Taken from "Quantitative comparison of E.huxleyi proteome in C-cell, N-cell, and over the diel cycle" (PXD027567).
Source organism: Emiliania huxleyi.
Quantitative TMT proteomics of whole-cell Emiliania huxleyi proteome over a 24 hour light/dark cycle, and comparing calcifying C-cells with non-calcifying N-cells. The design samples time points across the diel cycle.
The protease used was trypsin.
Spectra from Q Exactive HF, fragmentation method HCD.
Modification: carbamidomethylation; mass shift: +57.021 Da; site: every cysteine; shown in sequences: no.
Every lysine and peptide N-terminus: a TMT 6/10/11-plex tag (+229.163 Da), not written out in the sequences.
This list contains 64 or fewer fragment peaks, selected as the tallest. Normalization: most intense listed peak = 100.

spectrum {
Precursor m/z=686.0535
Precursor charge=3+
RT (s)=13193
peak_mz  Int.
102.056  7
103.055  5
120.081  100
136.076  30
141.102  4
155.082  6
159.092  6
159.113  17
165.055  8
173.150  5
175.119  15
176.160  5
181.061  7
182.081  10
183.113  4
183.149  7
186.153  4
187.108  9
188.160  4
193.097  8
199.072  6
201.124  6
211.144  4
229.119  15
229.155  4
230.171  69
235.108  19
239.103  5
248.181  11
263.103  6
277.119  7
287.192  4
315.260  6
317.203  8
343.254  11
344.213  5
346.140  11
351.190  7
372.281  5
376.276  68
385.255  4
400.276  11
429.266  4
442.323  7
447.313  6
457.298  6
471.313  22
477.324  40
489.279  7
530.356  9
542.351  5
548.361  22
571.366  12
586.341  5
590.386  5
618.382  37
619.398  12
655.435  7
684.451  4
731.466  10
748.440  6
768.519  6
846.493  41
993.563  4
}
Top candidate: GIAFIDFESVEAATK
How sure: 99%
Elemental formula: C89[13C]8H152N18[15N]2O28; Matched intensity: 66%; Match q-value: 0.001; Precursor neutral mass: 2055.139 Da; Order taken from the database: E8-V10
Annotation: E immonium = 102.056, F immonium = 120.081, internal-SV-CO = 159.113, internal-SV = 187.108, internal-ID-CO = 201.124, internal-ID = 229.119, intact tag = 230.171, internal-DF-CO = 235.108, internal-DF = 263.103, internal-FE = 277.119, b1 = 287.192, a2 = 372.281, y1 = 376.276, b2 = 400.276, b3 = 471.313, y2 = 477.324, y3-H2O = 530.356, y3 = 548.361, a4 = 590.386, b4 = 618.382, y4 = 619.398, b5 = 731.466, y5 = 748.440, b6 = 846.493, b7 = 993.563